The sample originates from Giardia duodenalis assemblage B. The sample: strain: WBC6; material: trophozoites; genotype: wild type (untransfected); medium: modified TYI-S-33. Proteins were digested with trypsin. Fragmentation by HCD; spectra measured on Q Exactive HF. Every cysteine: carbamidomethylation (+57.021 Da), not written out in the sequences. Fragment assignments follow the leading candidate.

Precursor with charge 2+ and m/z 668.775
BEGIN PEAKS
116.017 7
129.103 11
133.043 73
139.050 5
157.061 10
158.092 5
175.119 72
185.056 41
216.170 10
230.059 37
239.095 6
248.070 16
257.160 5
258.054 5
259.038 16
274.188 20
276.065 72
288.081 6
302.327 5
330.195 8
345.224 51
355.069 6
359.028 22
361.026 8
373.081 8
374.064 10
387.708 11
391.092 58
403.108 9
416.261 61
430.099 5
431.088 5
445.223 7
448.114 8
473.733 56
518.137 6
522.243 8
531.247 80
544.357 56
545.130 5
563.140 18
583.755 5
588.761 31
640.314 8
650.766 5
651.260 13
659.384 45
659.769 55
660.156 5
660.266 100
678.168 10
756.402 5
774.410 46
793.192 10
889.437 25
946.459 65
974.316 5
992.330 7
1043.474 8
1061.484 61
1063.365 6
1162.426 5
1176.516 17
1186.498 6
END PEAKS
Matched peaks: y_1 175.119 | y_2 274.188 | y_3 345.224 | y_4 416.261 | y_5 544.357 | y_6 659.384 | y_6++ 330.195 | y_7 774.410 | y_7++ 387.708 | y_8 889.437 | y_8++ 445.223 | y_9 946.459 | y_9++ 473.733 | y_10 1061.484 | y_10++ 531.247 | y_11 1176.516 | y_11++ 588.761 | b_2 276.065 | b_3 391.092 | b_4 448.114 | b_5 563.140 | b_6 678.168 | b_7 793.192 | b_9 992.330 | b_10 1063.365 | b_11 1162.426 | y_1-NH3 158.092 | y_2-NH3 257.160 | y_7-H2O 756.402 | y_10-H2O 1043.474 | y_10-H2O++ 522.243 | b_2-H2O 258.054 | b_3-H2O 373.081 | b_4-H2O 430.099 | b_5-H2O 545.130 | b_6-H2O 660.156 | b_9-H2O 974.316 | a_1 133.043 | a_2 248.070 | precursor-H2O++ 659.769 | precursor-NH3++ 660.266 | int. DDG 288.081 | int. DDGD 403.108
Interpretation: CDDGDDDKAAVR
Reliability: very strong
Next best: nothing close
PTMs: only the fixed ones | Chemical formula: C50H81N17O24S | Bond coverage: 11 of 11 | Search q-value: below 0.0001 | Measured neutral mass: 1335.535 Da | Stretches of unproven order: none